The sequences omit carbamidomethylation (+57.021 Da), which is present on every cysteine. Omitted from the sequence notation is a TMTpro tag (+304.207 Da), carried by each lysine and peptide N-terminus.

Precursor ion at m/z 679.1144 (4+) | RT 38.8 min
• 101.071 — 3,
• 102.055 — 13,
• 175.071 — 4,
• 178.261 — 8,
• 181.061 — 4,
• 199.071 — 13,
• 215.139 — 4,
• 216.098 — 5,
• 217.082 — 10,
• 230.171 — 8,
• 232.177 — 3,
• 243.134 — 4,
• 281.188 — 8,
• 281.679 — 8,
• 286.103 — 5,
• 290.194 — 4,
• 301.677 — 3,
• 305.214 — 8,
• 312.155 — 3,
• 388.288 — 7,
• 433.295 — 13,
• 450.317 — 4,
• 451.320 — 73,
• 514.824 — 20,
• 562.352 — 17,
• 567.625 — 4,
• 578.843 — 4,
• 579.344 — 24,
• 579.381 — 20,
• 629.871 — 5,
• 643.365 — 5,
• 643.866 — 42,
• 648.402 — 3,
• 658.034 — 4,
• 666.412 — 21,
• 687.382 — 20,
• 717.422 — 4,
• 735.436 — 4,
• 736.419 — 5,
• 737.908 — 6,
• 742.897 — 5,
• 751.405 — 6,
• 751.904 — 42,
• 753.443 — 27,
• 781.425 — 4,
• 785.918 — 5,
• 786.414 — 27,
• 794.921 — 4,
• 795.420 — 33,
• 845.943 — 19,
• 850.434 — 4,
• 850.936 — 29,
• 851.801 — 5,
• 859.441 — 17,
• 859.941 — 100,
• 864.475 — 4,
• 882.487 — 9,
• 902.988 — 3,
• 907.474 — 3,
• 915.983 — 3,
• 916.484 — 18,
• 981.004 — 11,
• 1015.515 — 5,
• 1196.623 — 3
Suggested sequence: QKYEESQ[Deamidated]SELESSQK 0.98
Modifications: deamidation on Q7
Formula: C98[13C]21H192N22[15N]6O42
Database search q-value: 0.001
Order not fixed by the main ion series: Q1-K2
Marked peaks:
• 101.071 — 3 immonium Q,
• 102.055 — 13 immonium E,
• 175.071 — 4 int. SS,
• 178.261 — 8 unassigned,
• 181.061 — 4 unassigned,
• 199.071 — 13 int. ES-H2O,
• 215.139 — 4 int. EL-CO,
• 216.098 — 5 int. SQ,
• 217.082 — 10 int. ES,
• 230.171 — 8 unassigned,
• 232.177 — 3 unassigned,
• 243.134 — 4 int. EL,
• 281.188 — 8 unassigned,
• 281.679 — 8 y(2)-NH3(2+),
• 286.103 — 5 unassigned,
• 290.194 — 4 y(2)(2+),
• 301.677 — 3 unassigned,
• 305.214 — 8 cleaved tag,
• 312.155 — 3 unassigned,
• 388.288 — 7 unassigned,
• 433.295 — 13 b(2)(2+),
• 450.317 — 4 unassigned,
• 451.320 — 73 y(1),
• 514.824 — 20 b(3)(2+),
• 562.352 — 17 y(2)-NH3,
• 567.625 — 4 unassigned,
• 578.843 — 4 unassigned,
• 579.344 — 24 b(4)(2+),
• 579.381 — 20 y(2),
• 629.871 — 5 unassigned,
• 643.365 — 5 unassigned,
• 643.866 — 42 b(5)(2+),
• 648.402 — 3 y(3)-H2O,
• 658.034 — 4 unassigned,
• 666.412 — 21 y(3),
• 687.382 — 20 b(6)(2+),
• 717.422 — 4 unassigned,
• 735.436 — 4 y(4)-H2O,
• 736.419 — 5 y(4)-NH3,
• 737.908 — 6 unassigned,
• 742.897 — 5 b(7)-H2O(2+),
• 751.405 — 6 unassigned,
• 751.904 — 42 b(7)(2+),
• 753.443 — 27 y(4),
• 781.425 — 4 unassigned,
• 785.918 — 5 unassigned,
• 786.414 — 27 b(8)-H2O(2+),
• 794.921 — 4 unassigned,
• 795.420 — 33 b(8)(2+),
• 845.943 — 19 unassigned,
• 850.434 — 4 unassigned,
• 850.936 — 29 b(9)-H2O(2+),
• 851.801 — 5 unassigned,
• 859.441 — 17 unassigned,
• 859.941 — 100 b(9)(2+),
• 864.475 — 4 y(5)-H2O,
• 882.487 — 9 y(5),
• 902.988 — 3 unassigned,
• 907.474 — 3 b(10)-H2O(2+),
• 915.983 — 3 unassigned,
• 916.484 — 18 b(10)(2+),
• 981.004 — 11 b(11)(2+),
• 1015.515 — 5 b(12)-H2O(2+),
• 1196.623 — 3 unassigned

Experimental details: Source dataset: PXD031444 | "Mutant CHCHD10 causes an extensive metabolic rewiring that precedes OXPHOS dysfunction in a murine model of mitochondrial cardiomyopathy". The analysed material came from Mus musculus. Recorded for this sample: material: heart. The digestion used trypsin. Instrument: Orbitrap Fusion Lumos (fragmentation by HCD).